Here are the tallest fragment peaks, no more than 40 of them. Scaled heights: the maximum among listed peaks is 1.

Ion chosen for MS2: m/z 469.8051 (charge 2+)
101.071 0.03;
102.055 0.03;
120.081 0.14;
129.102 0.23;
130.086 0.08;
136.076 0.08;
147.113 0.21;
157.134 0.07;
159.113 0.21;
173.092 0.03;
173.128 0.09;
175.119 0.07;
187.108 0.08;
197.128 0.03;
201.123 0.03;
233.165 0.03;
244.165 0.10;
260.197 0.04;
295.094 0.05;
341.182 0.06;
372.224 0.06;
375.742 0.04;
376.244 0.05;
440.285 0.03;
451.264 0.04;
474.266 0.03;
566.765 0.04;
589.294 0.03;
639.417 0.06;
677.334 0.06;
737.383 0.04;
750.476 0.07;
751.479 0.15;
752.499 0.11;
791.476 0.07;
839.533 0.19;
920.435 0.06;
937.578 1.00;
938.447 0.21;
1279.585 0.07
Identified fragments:
129.102: y1-H2O
130.086: y1-NH3
147.113: y1
159.113: a2
187.108: b2
244.165: y2
440.285: y4
639.417: y6
752.499: y7
839.533: y8
Peptide candidates:
#1 VSLAKPVPK, probability 99%
PTMs: none
Calculated mass: 937.5961 Da
Share of listed intensity explained: 32%
Cleavages seen: 6 of 8
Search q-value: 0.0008

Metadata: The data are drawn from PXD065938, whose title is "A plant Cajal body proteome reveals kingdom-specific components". The sample is from Nicotiana benthamiana. The sample: material: leaf nuclear fractions and isolated Cajal bodies; extract: fluorescence-activated sorted nuclei and particles, crosslink reversed; method: label-free, Orbitrap Exploris 480, top20 HCD; pooled peak list. Enzymatic digestion was performed using trypsin. Fragment m/z values are singly charged equivalents where a charge could be assigned, and as recorded otherwise.